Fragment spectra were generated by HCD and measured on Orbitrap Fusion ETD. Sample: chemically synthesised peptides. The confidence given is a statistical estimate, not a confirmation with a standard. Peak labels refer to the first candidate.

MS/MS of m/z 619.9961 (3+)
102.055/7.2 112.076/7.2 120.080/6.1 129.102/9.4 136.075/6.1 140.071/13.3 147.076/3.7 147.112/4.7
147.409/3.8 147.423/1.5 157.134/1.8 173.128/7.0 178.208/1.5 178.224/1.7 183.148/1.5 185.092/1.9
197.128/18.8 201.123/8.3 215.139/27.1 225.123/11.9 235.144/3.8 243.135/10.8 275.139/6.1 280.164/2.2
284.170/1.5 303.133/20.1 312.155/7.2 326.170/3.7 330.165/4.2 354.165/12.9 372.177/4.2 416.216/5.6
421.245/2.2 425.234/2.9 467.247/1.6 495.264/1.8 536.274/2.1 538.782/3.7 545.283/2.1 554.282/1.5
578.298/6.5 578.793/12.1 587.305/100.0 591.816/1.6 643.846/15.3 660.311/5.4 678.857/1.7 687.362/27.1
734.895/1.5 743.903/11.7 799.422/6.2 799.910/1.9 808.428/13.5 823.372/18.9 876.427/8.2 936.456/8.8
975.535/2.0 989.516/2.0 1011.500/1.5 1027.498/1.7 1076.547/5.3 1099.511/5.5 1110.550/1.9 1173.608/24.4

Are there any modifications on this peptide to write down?
No modification to report.

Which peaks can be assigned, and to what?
[(587.305, "y10(2+)"), (687.362, "y12(2+)"), (215.139, "a2"), (1173.608, "y10"), (643.846, "y11(2+)"), (808.428, "y14(2+)"), (354.165, "b3-H2O"), (578.793, "y10-NH3(2+)"), (225.123, "b2-H2O"), (743.903, "y13(2+)"), (243.135, "b2"), (129.102, "y1-H2O"), (201.123, "internal-LS"), (876.427, "y7"), (102.055, "a1"), (312.155, "internal-ELS-H2O"), (173.128, "internal-LS-CO"), (578.298, "y10-H2O(2+)"), (799.422, "y14-H2O(2+)"), (1076.547, "y9"), (147.112, "y1"), (372.177, "b3"), (330.165, "internal-ELS"), (538.782, "y9(2+)"), (989.516, "y8"), (185.092, "internal-PS"), (799.910, "y14-NH3(2+)"), (495.264, "y8(2+)"), (678.857, "y12-NH3(2+)"), (467.247, "b4-H2O"), (554.282, "b5-H2O"), (734.895, "y13-H2O(2+)")]

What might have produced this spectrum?
1. ELELSLPSLNQNMNKK (prob. 99%)

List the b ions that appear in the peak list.
b2 and b3.

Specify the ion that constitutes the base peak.
m/z: 587.305 | Ion: y10(2+) | Description: the last 10 residues (PSLNQNMNKK), charge 2+

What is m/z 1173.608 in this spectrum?
m/z 1173.608 represents y10, namely the last 10 residues (PSLNQNMNKK), charge 1+.